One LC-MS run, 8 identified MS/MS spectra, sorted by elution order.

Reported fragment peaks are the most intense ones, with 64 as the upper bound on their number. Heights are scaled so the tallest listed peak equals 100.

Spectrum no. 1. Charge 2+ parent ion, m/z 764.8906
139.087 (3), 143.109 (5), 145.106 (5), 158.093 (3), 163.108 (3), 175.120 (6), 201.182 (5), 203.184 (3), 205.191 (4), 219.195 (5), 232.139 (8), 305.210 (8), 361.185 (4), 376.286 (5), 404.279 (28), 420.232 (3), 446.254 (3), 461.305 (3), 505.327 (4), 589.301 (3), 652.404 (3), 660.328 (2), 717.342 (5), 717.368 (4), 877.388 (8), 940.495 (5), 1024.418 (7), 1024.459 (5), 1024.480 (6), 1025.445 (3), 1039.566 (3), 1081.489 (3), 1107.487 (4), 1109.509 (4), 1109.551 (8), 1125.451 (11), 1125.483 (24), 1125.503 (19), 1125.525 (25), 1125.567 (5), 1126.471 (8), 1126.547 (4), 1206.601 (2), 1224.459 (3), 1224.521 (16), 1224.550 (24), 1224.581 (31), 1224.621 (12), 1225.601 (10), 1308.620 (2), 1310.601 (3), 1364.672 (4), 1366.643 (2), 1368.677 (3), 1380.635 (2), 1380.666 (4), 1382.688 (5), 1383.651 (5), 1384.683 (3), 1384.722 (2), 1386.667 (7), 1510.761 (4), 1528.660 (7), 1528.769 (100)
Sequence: (itraq8)-VTFC(cam)GAVEEGR, 99%
Matched intensity: 22%; Protein match: Aldehyde dehydrogenase domain-containing protein (ALDH16A1, A0ABI7Z6V8); Precursor neutral mass: 1527.767 Da
Annotated peaks:
139.087 3 ?
143.109 5 ?
145.106 5 ?
158.093 3 y1-NH3
163.108 3 ?
175.120 6 y1
201.182 5 ?
203.184 3 ?
205.191 4 ?
219.195 5 ?
232.139 8 y2
305.210 8 ?
361.185 4 y3
376.286 5 a1
404.279 28 b1
420.232 3 ?
446.254 3 ?
461.305 3 ?
505.327 4 b2
589.301 3 y5
652.404 3 b3
660.328 2 y6
717.342 5 y7
717.368 4 ?
877.388 8 y8
940.495 5 b6
1024.418 7 ?
1024.459 5 y9
1024.480 6 ?
1025.445 3 ?
1039.566 3 b7
1081.489 3 ?
1107.487 4 y10-H2O
1109.509 4 ?
1109.551 8 ?
1125.451 11 ?
1125.483 24 ?
1125.503 19 y10
1125.525 25 ?
1125.567 5 ?
1126.471 8 ?
1126.547 4 ?
1206.601 2 ?
1224.459 3 ?
1224.521 16 ?
1224.550 24 ?
1224.581 31 ?
1224.621 12 ?
1225.601 10 ?
1308.620 2 ?
1310.601 3 ?
1364.672 4 ?
1366.643 2 ?
1368.677 3 ?
1380.635 2 ?
1380.666 4 ?
1382.688 5 ?
1383.651 5 ?
1384.683 3 ?
1384.722 2 ?
1386.667 7 ?
1510.761 4 ?
1528.660 7 ?
1528.769 100 ?

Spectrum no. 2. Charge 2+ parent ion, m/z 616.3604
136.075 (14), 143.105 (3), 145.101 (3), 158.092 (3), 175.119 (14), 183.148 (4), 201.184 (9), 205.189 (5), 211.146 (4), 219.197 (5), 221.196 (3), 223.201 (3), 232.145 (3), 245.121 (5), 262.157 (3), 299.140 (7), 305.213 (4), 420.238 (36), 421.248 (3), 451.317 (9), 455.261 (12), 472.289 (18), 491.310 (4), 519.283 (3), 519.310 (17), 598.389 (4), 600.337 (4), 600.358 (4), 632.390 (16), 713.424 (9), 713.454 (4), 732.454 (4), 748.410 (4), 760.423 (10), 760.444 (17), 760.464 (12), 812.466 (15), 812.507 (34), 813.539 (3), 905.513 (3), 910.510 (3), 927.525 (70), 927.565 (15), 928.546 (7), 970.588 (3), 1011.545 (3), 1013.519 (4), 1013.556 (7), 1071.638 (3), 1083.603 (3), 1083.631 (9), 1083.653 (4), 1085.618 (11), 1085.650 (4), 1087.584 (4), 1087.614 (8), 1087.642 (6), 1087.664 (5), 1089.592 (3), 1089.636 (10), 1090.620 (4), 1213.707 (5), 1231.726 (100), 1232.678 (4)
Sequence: (itraq8)-DVLQPLSR, 99%
Matched intensity: 48%; Protein match: SH3 domain binding protein 1 (SH3BP1, A0ABI8A0Z6); Precursor neutral mass: 1230.706 Da
Annotated peaks:
136.075 14 ?
143.105 3 ?
145.101 3 ?
158.092 3 y1-NH3
175.119 14 y1
183.148 4 ?
201.184 9 ?
205.189 5 ?
211.146 4 ?
219.197 5 ?
221.196 3 ?
223.201 3 ?
232.145 3 ?
245.121 5 y2-NH3
262.157 3 ?
299.140 7 ?
305.213 4 whole tag
420.238 36 b1
421.248 3 ?
451.317 9 ?
455.261 12 y4-NH3
472.289 18 y4
491.310 4 a2
519.283 3 ?
519.310 17 b2
598.389 4 ?
600.337 4 y5
600.358 4 ?
632.390 16 b3
713.424 9 y6
713.454 4 ?
732.454 4 a4
748.410 4 ?
760.423 10 ?
760.444 17 b4
760.464 12 ?
812.466 15 ?
812.507 34 y7
813.539 3 ?
905.513 3 ?
910.510 3 ?
927.525 70 ?
927.565 15 ?
928.546 7 ?
970.588 3 b6
1011.545 3 ?
1013.519 4 ?
1013.556 7 ?
1071.638 3 ?
1083.603 3 ?
1083.631 9 ?
1083.653 4 ?
1085.618 11 ?
1085.650 4 ?
1087.584 4 ?
1087.614 8 ?
1087.642 6 ?
1087.664 5 ?
1089.592 3 ?
1089.636 10 ?
1090.620 4 ?
1213.707 5 ?
1231.726 100 prec
1232.678 4 ?

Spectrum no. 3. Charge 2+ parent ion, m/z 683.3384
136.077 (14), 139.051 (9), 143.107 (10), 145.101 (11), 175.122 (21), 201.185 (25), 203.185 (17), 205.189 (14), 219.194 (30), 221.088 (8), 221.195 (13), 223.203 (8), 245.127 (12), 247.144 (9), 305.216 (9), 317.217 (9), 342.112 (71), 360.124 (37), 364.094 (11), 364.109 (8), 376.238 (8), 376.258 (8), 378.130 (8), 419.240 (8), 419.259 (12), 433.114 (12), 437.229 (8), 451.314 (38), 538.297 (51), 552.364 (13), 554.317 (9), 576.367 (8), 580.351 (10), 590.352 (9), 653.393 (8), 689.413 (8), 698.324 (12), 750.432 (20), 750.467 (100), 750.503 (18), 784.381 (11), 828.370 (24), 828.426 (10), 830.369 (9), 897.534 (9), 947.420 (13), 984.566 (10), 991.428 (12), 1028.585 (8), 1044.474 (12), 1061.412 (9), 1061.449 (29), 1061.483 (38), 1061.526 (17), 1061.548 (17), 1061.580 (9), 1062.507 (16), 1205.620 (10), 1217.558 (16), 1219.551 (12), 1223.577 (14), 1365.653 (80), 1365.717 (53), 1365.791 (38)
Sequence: (itraq8)-NYMDYLSR, 90%
Matched intensity: 15%; Protein match: Exocyst complex component Sec3 PIP2-binding N-terminal domain-containing protein (EXOC1, A0ABI7W1P4); Precursor neutral mass: 1364.662 Da
Annotated peaks:
136.077 14 Y immonium
139.051 9 ?
143.107 10 ?
145.101 11 ?
175.122 21 y1
201.185 25 ?
203.185 17 ?
205.189 14 ?
219.194 30 ?
221.088 8 ?
221.195 13 ?
223.203 8 ?
245.127 12 y2-NH3
247.144 9 ?
305.216 9 whole tag
317.217 9 ?
342.112 71 ?
360.124 37 ?
364.094 11 ?
364.109 8 ?
376.238 8 ?
376.258 8 ?
378.130 8 ?
419.240 8 ?
419.259 12 b1
433.114 12 ?
437.229 8 ?
451.314 38 ?
538.297 51 y4
552.364 13 ?
554.317 9 a2
576.367 8 ?
580.351 10 ?
590.352 9 ?
653.393 8 ?
689.413 8 ?
698.324 12 ?
750.432 20 ?
750.467 100 ?
750.503 18 ?
784.381 11 y6
828.370 24 b4
828.426 10 ?
830.369 9 ?
897.534 9 ?
947.420 13 y7
984.566 10 ?
991.428 12 ?
1028.585 8 ?
1044.474 12 ?
1061.412 9 ?
1061.449 29 ?
1061.483 38 ?
1061.526 17 ?
1061.548 17 ?
1061.580 9 ?
1062.507 16 ?
1205.620 10 ?
1217.558 16 ?
1219.551 12 ?
1223.577 14 ?
1365.653 80 ?
1365.717 53 ?
1365.791 38 ?

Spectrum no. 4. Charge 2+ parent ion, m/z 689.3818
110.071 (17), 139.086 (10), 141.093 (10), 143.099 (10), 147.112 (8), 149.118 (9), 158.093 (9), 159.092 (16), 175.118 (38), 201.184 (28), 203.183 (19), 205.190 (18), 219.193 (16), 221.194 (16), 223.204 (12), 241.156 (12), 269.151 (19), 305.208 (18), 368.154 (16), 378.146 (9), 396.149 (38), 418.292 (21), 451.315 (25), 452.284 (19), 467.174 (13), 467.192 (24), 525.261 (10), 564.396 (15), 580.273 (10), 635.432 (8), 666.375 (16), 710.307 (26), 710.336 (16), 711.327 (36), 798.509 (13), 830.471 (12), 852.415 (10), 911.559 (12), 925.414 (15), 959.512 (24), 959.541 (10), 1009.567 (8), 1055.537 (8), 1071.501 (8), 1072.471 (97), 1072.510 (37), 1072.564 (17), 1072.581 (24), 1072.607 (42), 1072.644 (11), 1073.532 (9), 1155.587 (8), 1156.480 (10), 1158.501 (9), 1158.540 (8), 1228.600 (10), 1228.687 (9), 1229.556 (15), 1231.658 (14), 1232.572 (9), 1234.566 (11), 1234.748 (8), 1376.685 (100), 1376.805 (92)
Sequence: (ac)-TDHALSFLK(itraq8), 90%
Matched intensity: 13%; Protein match: ADP/ATP translocase (SLC25A4, A0ABI7X1I6); Precursor neutral mass: 1376.749 Da
Annotated peaks:
110.071 17 H immonium
139.086 10 ?
141.093 10 ?
143.099 10 ?
147.112 8 ?
149.118 9 ?
158.093 9 ?
159.092 16 ?
175.118 38 ?
201.184 28 ?
203.183 19 ?
205.190 18 ?
219.193 16 ?
221.194 16 ?
223.204 12 ?
241.156 12 ?
269.151 19 ?
305.208 18 ?
368.154 16 a3
378.146 9 b3-H2O
396.149 38 b3
418.292 21 ?
451.315 25 y1
452.284 19 ?
467.174 13 ?
467.192 24 b4
525.261 10 ?
564.396 15 y2
580.273 10 b5
635.432 8 ?
666.375 16 ?
710.307 26 ?
710.336 16 ?
711.327 36 ?
798.509 13 y4
830.471 12 ?
852.415 10 ?
911.559 12 ?
925.414 15 ?
959.512 24 ?
959.541 10 ?
1009.567 8 ?
1055.537 8 ?
1071.501 8 ?
1072.471 97 ?
1072.510 37 ?
1072.564 17 ?
1072.581 24 ?
1072.607 42 ?
1072.644 11 ?
1073.532 9 ?
1155.587 8 ?
1156.480 10 ?
1158.501 9 ?
1158.540 8 ?
1228.600 10 ?
1228.687 9 ?
1229.556 15 ?
1231.658 14 ?
1232.572 9 ?
1234.566 11 ?
1234.748 8 ?
1376.685 100 ?
1376.805 92 ?

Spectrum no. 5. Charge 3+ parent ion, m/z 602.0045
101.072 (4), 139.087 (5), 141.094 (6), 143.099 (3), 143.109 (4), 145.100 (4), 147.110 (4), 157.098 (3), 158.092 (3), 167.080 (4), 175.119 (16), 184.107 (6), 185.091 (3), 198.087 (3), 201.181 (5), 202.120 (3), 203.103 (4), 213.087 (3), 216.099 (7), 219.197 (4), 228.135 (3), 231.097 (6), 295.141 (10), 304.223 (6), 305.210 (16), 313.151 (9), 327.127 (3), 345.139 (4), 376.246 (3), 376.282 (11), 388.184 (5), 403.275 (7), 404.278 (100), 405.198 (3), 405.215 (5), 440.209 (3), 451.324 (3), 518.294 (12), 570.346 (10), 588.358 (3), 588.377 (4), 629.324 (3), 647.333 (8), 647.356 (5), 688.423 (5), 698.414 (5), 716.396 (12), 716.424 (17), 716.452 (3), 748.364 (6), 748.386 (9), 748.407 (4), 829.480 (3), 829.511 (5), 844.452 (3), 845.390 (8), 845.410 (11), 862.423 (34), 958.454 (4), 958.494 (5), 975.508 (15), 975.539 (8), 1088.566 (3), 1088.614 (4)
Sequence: (itraq8)-VPSQLLNTELTER, 99%
Matched intensity: 73%; Protein match: Peroxidasin (PXDN, A0ABI7VQP0); Precursor neutral mass: 1802.992 Da
Annotated peaks:
101.072 4 Q immonium
139.087 5 ?
141.094 6 ?
143.099 3 ?
143.109 4 ?
145.100 4 ?
147.110 4 ?
157.098 3 internal-PS-CO
158.092 3 y1-NH3
167.080 4 internal-PS-H2O
175.119 16 y1
184.107 6 ?
185.091 3 internal-PS
198.087 3 internal-SQ-H2O
201.181 5 ?
202.120 3 ?
203.103 4 internal-TE-CO
213.087 3 internal-TE-H2O
216.099 7 internal-SQ
219.197 4 ?
228.135 3 internal-LN
231.097 6 internal-TE
295.141 10 internal-PSQ-H2O
304.223 6 ?
305.210 16 whole tag
313.151 9 internal-PSQ
327.127 3 internal-NTE-H2O
345.139 4 internal-NTE
376.246 3 ?
376.282 11 a1
388.184 5 y3-NH3
403.275 7 ?
404.278 100 b1
405.198 3 ?
405.215 5 y3
440.209 3 ?
451.324 3 ?
518.294 12 y4
570.346 10 b3-H2O
588.358 3 b3
588.377 4 ?
629.324 3 y5-H2O
647.333 8 y5
647.356 5 ?
688.423 5 ?
698.414 5 b4-H2O
716.396 12 ?
716.424 17 b4
716.452 3 ?
748.364 6 ?
748.386 9 y6
748.407 4 ?
829.480 3 ?
829.511 5 b5
844.452 3 ?
845.390 8 ?
845.410 11 y7-NH3
862.423 34 y7
958.454 4 ?
958.494 5 y8-NH3
975.508 15 y8
975.539 8 ?
1088.566 3 ?
1088.614 4 y9

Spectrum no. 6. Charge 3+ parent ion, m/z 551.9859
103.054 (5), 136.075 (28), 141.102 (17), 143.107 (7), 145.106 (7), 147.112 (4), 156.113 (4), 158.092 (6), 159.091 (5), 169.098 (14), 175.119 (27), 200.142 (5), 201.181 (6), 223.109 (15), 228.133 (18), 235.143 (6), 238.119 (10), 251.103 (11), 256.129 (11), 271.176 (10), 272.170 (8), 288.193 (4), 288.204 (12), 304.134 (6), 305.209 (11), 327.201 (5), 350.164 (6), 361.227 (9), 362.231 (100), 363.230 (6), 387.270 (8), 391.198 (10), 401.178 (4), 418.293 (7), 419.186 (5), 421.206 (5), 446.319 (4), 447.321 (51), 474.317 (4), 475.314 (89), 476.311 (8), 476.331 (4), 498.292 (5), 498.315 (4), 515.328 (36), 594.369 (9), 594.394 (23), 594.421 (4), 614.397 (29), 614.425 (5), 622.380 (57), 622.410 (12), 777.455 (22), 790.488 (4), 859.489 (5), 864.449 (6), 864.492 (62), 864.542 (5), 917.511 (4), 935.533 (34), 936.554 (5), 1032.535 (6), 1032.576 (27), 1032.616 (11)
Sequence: (itraq8)-GLFPASYVQVIR, 99%
Matched intensity: 80%; Protein match: Sorting nexin 18 (SNX18, A0ABI7XP75); Precursor neutral mass: 1652.936 Da
Annotated peaks:
103.054 5 ?
136.075 28 Y immonium
141.102 17 internal-PA-CO
143.107 7 ?
145.106 7 ?
147.112 4 ?
156.113 4 ?
158.092 6 y1-NH3
159.091 5 ?
169.098 14 internal-PA
175.119 27 y1
200.142 5 ?
201.181 6 ?
223.109 15 internal-SY-CO
228.133 18 internal-VQ
235.143 6 ?
238.119 10 internal-PAS-H2O
251.103 11 internal-SY
256.129 11 internal-PAS
271.176 10 y2-NH3
272.170 8 ?
288.193 4 ?
288.204 12 y2
304.134 6 ?
305.209 11 whole tag
327.201 5 internal-VQV
350.164 6 ?
361.227 9 ?
362.231 100 b1
363.230 6 ?
387.270 8 y3
391.198 10 internal-YVQ
401.178 4 ?
418.293 7 ?
419.186 5 ?
421.206 5 internal-ASYV
446.319 4 ?
447.321 51 a2
474.317 4 ?
475.314 89 b2
476.311 8 ?
476.331 4 ?
498.292 5 ?
498.315 4 ?
515.328 36 y4
594.369 9 ?
594.394 23 a3
594.421 4 ?
614.397 29 y5
614.425 5 ?
622.380 57 b3
622.410 12 ?
777.455 22 y6
790.488 4 b5
859.489 5 b6-H2O
864.449 6 ?
864.492 62 y7
864.542 5 ?
917.511 4 y8-H2O
935.533 34 y8
936.554 5 ?
1032.535 6 ?
1032.576 27 y9
1032.616 11 ?

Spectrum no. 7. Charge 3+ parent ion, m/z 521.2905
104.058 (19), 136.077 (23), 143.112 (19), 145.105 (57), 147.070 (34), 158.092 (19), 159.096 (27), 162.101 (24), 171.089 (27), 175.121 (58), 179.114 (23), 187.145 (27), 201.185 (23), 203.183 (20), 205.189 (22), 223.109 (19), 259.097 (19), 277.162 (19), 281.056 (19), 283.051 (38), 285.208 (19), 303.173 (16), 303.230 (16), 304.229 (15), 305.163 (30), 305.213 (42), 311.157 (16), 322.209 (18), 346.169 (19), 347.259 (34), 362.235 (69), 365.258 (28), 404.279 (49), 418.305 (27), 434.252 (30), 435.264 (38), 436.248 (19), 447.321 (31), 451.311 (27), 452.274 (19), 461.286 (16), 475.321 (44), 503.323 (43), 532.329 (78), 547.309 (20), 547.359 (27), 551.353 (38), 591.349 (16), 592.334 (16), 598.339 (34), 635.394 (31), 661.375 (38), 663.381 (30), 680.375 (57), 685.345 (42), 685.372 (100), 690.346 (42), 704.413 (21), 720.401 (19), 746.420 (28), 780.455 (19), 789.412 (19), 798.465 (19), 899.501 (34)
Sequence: (itraq8)-GLGMTLSYLFR, 99%
Matched intensity: 30%; Protein match: NADH dehydrogenase [ubiquinone] iron-sulfur protein 8, mitochondrial (NDUFS8, A0ABI8AIX6); Precursor neutral mass: 1560.850 Da
Annotated peaks:
104.058 19 ?
136.077 23 Y immonium
143.112 19 ?
145.105 57 ?
147.070 34 ?
158.092 19 y1-NH3
159.096 27 ?
162.101 24 ?
171.089 27 ?
175.121 58 y1
179.114 23 ?
187.145 27 ?
201.185 23 ?
203.183 20 ?
205.189 22 ?
223.109 19 ?
259.097 19 ?
277.162 19 ?
281.056 19 ?
283.051 38 ?
285.208 19 ?
303.173 16 ?
303.230 16 ?
304.229 15 ?
305.163 30 y2-NH3
305.213 42 whole tag
311.157 16 ?
322.209 18 ?
346.169 19 ?
347.259 34 ?
362.235 69 b1
365.258 28 ?
404.279 49 ?
418.305 27 ?
434.252 30 ?
435.264 38 ?
436.248 19 ?
447.321 31 a2
451.311 27 ?
452.274 19 ?
461.286 16 ?
475.321 44 b2
503.323 43 ?
532.329 78 ?
547.309 20 ?
547.359 27 ?
551.353 38 ?
591.349 16 ?
592.334 16 ?
598.339 34 y4
635.394 31 ?
661.375 38 ?
663.381 30 b4
680.375 57 ?
685.345 42 ?
685.372 100 y5
690.346 42 ?
704.413 21 ?
720.401 19 ?
746.420 28 b5-H2O
780.455 19 y6-H2O
789.412 19 ?
798.465 19 y6
899.501 34 y7

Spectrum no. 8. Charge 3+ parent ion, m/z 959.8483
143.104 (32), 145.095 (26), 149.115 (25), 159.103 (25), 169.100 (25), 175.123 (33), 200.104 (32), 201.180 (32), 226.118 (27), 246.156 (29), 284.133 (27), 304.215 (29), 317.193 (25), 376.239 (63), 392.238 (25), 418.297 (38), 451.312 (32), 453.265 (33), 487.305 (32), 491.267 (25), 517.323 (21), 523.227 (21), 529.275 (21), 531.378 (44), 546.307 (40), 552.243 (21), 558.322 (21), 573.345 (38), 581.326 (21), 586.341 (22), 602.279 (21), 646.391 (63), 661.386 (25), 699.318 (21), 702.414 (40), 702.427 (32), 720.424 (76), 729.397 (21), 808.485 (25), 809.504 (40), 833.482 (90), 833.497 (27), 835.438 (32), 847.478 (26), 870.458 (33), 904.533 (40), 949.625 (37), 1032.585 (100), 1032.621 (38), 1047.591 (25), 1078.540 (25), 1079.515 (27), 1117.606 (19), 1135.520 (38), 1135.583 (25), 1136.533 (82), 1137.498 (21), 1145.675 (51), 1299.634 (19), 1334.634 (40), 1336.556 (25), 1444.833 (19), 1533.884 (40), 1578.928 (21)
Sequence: (itraq8)-AVSSAIAQLLGEVAQGNENYAGIAAR, 90%
Matched intensity: 26%; Protein match: Talin 1 (TLN1, A0ABI7X3Y4); Precursor neutral mass: 2876.523 Da
Annotated peaks:
143.104 32 ?
145.095 26 ?
149.115 25 ?
159.103 25 y3^2+
169.100 25 ?
175.123 33 ?
200.104 32 ?
201.180 32 ?
226.118 27 ?
246.156 29 y2
284.133 27 ?
304.215 29 ?
317.193 25 y3
376.239 63 ?
392.238 25 ?
418.297 38 ?
451.312 32 ?
453.265 33 ?
487.305 32 y5
491.267 25 ?
517.323 21 ?
523.227 21 ?
529.275 21 ?
531.378 44 ?
546.307 40 ?
552.243 21 ?
558.322 21 ?
573.345 38 ?
581.326 21 ?
586.341 22 ?
602.279 21 ?
646.391 63 ?
661.386 25 ?
699.318 21 ?
702.414 40 b5-H2O
702.427 32 ?
720.424 76 b5
729.397 21 ?
808.485 25 ?
809.504 40 ?
833.482 90 ?
833.497 27 b6
835.438 32 y8
847.478 26 ?
870.458 33 ?
904.533 40 b7
949.625 37 ?
1032.585 100 b8
1032.621 38 ?
1047.591 25 ?
1078.540 25 y10
1079.515 27 ?
1117.606 19 ?
1135.520 38 ?
1135.583 25 ?
1136.533 82 ?
1137.498 21 ?
1145.675 51 b9
1299.634 19 ?
1334.634 40 y13
1336.556 25 ?
1444.833 19 b12
1533.884 40 ?
1578.928 21 ?

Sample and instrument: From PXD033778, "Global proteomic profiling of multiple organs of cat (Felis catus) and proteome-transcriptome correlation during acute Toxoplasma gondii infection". The sample was prepared from Felis catus. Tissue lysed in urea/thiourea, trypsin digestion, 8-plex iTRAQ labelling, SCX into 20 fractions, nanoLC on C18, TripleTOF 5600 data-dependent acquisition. Sample conditions: time: 7 days post-infection. The sample was digested using trypsin. Spectrometer: TripleTOF 5600.